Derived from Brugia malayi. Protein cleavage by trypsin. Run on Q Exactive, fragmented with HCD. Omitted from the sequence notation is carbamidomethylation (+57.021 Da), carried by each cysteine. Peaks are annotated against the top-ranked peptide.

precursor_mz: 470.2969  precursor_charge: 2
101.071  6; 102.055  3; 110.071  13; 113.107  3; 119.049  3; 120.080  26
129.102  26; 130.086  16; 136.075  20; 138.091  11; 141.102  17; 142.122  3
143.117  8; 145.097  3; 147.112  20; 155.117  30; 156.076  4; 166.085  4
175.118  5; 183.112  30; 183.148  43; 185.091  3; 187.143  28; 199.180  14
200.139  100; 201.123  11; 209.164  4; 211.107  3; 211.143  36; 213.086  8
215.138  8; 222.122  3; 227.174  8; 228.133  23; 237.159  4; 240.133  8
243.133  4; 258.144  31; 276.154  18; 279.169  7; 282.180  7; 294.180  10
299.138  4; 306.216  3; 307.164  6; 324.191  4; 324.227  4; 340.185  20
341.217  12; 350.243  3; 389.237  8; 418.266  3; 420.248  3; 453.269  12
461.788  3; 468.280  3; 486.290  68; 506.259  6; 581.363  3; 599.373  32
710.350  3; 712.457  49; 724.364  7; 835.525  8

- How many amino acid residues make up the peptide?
  It contains 8 residues.

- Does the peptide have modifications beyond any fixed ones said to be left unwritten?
  No reportable modification.

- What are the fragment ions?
  a(2)	200.139
y(4)	486.290
y(6)	712.457
int(LP-CO)	183.148
int(LP)	211.143
y(5)	599.373
y(2)-H2O	258.144
y(1)-H2O	129.102
b(2)	228.133
int(PLE)	340.185
y(1)	147.112
y(2)	276.154
y(1)-NH3	130.086
int(LL-CO)	199.180
int(LPLE)	453.269
b(3)	341.217
y(3)	389.237
int(LE-CO)	215.138
int(LL)	227.174
int(LLP)	324.227
b(3)-NH3	324.191
int(LE)	243.133
immonium E	102.055
y(5)-H2O	581.363
y(4)-H2O	468.280
b(2)-NH3	211.107

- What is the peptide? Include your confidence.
  1. NLLLPLEK (confident)

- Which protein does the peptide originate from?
  Nuclear anchorage defective protein ANC-1, putative (Bm11366, A0A4E9FIL2), residues 2595 to 2602 (shared; other genes: 3).